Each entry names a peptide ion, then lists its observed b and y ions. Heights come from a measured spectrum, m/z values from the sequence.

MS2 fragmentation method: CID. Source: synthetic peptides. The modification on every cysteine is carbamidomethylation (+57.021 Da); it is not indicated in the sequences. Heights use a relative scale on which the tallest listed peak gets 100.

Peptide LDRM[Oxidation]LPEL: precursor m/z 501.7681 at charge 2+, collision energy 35
436.221 / 100 "b(7)++"
645.339 / 96 "b(5)"
358.197 / 79 "y(3)"
371.699 / 35 "b(6)++"
445.226 / 29 "y(7)++"
871.434 / 16 "b(7)"
229.118 / 4 "b(2)"
471.281 / 4 "y(4)"
532.255 / 4 "b(4)"
774.418 / 4 "y(6)"
742.392 / 3 "b(6)"
889.445 / 3 "y(7)"
261.145 / 2 "y(2)"
385.219 / 2 "b(3)"
618.317 / 2 "y(5)"

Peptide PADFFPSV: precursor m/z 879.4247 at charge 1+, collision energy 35
578.261 / 100 "b(5)"
284.124 / 25 "b(3)"
431.193 / 14 "b(4)"
449.239 / 10 "y(4)"
762.346 / 7 "b(7)"
302.171 / 6 "y(3)"
675.314 / 6 "b(6)"
596.308 / 1 "y(5)"

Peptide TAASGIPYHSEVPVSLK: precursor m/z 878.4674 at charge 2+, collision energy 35
1255.668 / 100 "y(11)"
1213.585 / 22 "b(12)"
543.350 / 18 "y(5)"
628.338 / 15 "y(11)++"
792.425 / 10 "y(15)++"
858.493 / 9 "y(8)"
501.267 / 8 "b(6)"
756.906 / 7 "y(14)++"
995.552 / 7 "y(9)"
713.390 / 6 "y(13)++"
642.419 / 4 "y(6)"
1114.516 / 4 "b(11)"
1409.706 / 4 "b(14)"
347.229 / 3 "y(3)"
388.183 / 3 "b(5)"
684.880 / 3 "y(12)++"
771.461 / 3 "y(7)"
898.442 / 3 "b(9)"
1158.615 / 3 "y(10)"
498.280 / 2 "y(9)++"
1425.774 / 2 "y(13)"
748.873 / 1 "b(15)++"
985.474 / 1 "b(10)"
1609.822 / 1 "b(16)"

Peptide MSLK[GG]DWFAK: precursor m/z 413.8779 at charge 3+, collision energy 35
554.793 / 100 "y(8)++"
511.742 / 38 "b(7)++"
365.218 / 36 "y(3)"
287.655 / 30 "b(4)++"
666.325 / 26 "y(5)"
551.298 / 21 "y(4)"
345.168 / 19 "b(5)++"
454.735 / 17 "y(6)++"
219.080 / 11 "b(2)"
438.208 / 10 "b(6)++"
218.150 / 8 "y(2)"
147.113 / 5 "y(1)"
333.666 / 5 "y(5)++"
276.152 / 4 "y(4)++"
547.260 / 4 "b(8)++"
574.302 / 4 "b(4)"
689.329 / 4 "b(5)"
332.164 / 3 "b(3)"
908.462 / 2 "y(6)"
183.113 / 1 "y(3)++"
875.408 / 1 "b(6)"

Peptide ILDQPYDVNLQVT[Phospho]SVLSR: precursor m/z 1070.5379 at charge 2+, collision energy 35
567.314 / 100 "b(5)"
1670.815 / 96 "y(14)"
1196.604 / 86 "y(10)"
835.911 / 80 "y(14)++"
742.349 / 42 "y(6)"
944.472 / 42 "b(8)"
1295.672 / 39 "y(11)"
1410.699 / 36 "y(12)"
841.418 / 35 "y(7)"
470.261 / 34 "b(4)"
957.454 / 27 "y(16)++"
1013.996 / 27 "y(17)++"
1299.658 / 26 "b(11)"
787.385 / 25 "y(13)++"
375.235 / 24 "y(3)"
845.404 / 23 "b(7)"
561.336 / 22 "y(5)"
1082.561 / 22 "y(9)"
1171.599 / 22 "b(10)"
1398.726 / 19 "b(12)"
1573.762 / 18 "y(13)"
730.377 / 17 "b(6)"
969.477 / 14 "y(8)"
1058.515 / 14 "b(9)"
474.303 / 10 "y(4)"
1965.957 / 6 "b(17)"
342.202 / 5 "b(3)"
648.340 / 5 "y(11)++"
1765.841 / 5 "b(15)"
899.940 / 4 "y(15)++"
1878.925 / 4 "b(16)"
1579.740 / 2 "b(13)"
705.853 / 1 "y(12)++"

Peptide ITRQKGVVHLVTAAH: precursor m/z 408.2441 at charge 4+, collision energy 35
510.309 / 100 "b(9)++"
506.295 / 35 "y(14)+++"
399.199 / 24 "y(4)"
498.267 / 18 "y(5)"
378.237 / 16 "b(10)+++"
566.851 / 16 "b(10)++"
340.542 / 13 "b(9)+++"
502.288 / 11 "y(10)++"
156.077 / 9 "y(1)"
702.428 / 8 "b(13)++"
472.613 / 7 "y(13)+++"
499.299 / 5 "b(4)"
314.200 / 4 "b(5)++"
444.942 / 4 "b(12)+++"
468.621 / 4 "b(13)+++"
492.300 / 4 "b(14)+++"
306.179 / 3 "y(6)++"
611.351 / 3 "y(6)"
227.114 / 2 "y(2)"
298.151 / 2 "y(3)"
374.709 / 2 "y(7)++"
411.259 / 2 "b(11)+++"
424.243 / 2 "y(8)++"
441.780 / 2 "b(8)++"
616.385 / 2 "b(11)++"
215.139 / 1 "b(2)"
342.711 / 1 "b(6)++"
371.240 / 1 "b(3)"
666.909 / 1 "b(12)++"

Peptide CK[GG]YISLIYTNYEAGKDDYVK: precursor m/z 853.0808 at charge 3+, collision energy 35
1078.033 / 100 "y(18)++"
939.960 / 90 "y(16)++"
996.502 / 62 "y(17)++"
896.444 / 54 "y(15)++"
783.360 / 43 "y(13)++"
824.415 / 37 "y(7)"
895.452 / 37 "y(8)"
701.828 / 33 "y(12)++"
992.523 / 28 "b(7)"
1024.495 / 28 "y(9)"
679.323 / 23 "b(4)"
566.239 / 22 "b(3)"
1206.065 / 22 "b(19)++"
403.176 / 20 "b(2)"
524.271 / 20 "y(4)"
839.902 / 20 "y(14)++"
409.245 / 19 "y(3)"
767.393 / 19 "y(6)"
879.439 / 19 "b(6)"
1156.531 / 19 "b(18)++"
639.298 / 18 "y(5)"
1017.485 / 17 "b(16)++"
1187.558 / 17 "y(10)"
651.304 / 16 "y(11)++"
1402.649 / 15 "y(12)"
1301.601 / 14 "y(11)"
1155.587 / 12 "b(8)"
1565.712 / 12 "y(13)"
1074.999 / 11 "b(17)++"
594.283 / 10 "y(10)++"
831.895 / 10 "b(12)++"
766.355 / 8 "b(5)"
448.230 / 7 "y(8)++"
512.751 / 5 "y(9)++"
959.972 / 5 "b(15)++"
1256.634 / 5 "b(9)"
1199.102 / 4 "y(19)++"
578.297 / 3 "b(8)++"
628.821 / 3 "b(9)++"
685.842 / 3 "b(10)++"
867.414 / 3 "b(13)++"
1370.677 / 3 "b(10)"
412.711 / 2 "y(7)++"
440.223 / 2 "b(6)++"
496.765 / 2 "b(7)++"
1533.741 / 2 "b(11)"
1662.783 / 2 "b(12)"
1733.820 / 2 "b(13)"
246.181 / 1 "y(2)"
262.639 / 1 "y(4)++"
1678.796 / 1 "y(14)"

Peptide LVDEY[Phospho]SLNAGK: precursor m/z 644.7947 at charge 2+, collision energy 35
1076.430 / 100 "y(9)"
538.718 / 55 "y(9)++"
832.360 / 28 "y(7)"
213.160 / 17 "b(2)"
588.253 / 16 "y(10)++"
589.330 / 16 "y(6)"
961.403 / 15 "y(8)"
328.187 / 12 "b(3)"
389.214 / 12 "y(4)"
275.171 / 7 "y(3)"
457.229 / 6 "b(4)"
502.298 / 5 "y(5)"
700.259 / 5 "b(5)"
1085.455 / 5 "b(9)"
900.375 / 4 "b(7)"
204.134 / 3 "y(2)"
1014.418 / 3 "b(8)"
481.205 / 2 "y(8)++"
787.291 / 2 "b(6)"
416.684 / 1 "y(7)++"
1142.477 / 1 "b(10)"
1175.498 / 1 "y(10)"